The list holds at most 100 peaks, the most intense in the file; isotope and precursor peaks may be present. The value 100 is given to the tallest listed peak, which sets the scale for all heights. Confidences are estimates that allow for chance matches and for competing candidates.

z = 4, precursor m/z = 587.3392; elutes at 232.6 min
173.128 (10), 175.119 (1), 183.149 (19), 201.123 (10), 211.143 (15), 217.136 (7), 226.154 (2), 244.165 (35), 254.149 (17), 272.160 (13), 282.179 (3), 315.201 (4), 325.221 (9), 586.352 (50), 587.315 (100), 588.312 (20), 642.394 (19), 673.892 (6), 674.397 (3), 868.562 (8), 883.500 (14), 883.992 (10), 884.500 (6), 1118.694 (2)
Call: LGTVPLASFNPMHLLLPLREK
Assignment confidence: high
Not ruled out: -
Mods: none; Elemental formula: C109H180N28O27S; Mass error: -0.7 ppm; Intensity explained: 45%; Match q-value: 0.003; From protein: Transcriptional regulator, LysR family (PP_4601, Q88E66); Position in protein: 95-115; Neutral mass: 2345.328 Da; Order not shown by the fragments: L1-T3, V4-L6, A7-N10, P11-M12, H13-L14, P17-K21
Matched peaks: int(TV-CO) 173.128, int(PL-CO) 183.149, int(TV) 201.123, int(PL) 211.143, a3 244.165, b3-H2O 254.149, b3 272.160, int(PLA) 282.179, y5 642.394, y11++ 673.892, y11++ iso1 674.397, y7 868.562, y15++ 883.500, y9 1118.694

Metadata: Source species: Pseudomonas putida KT2440. Digest: trypsin. Run on LTQ Orbitrap XL.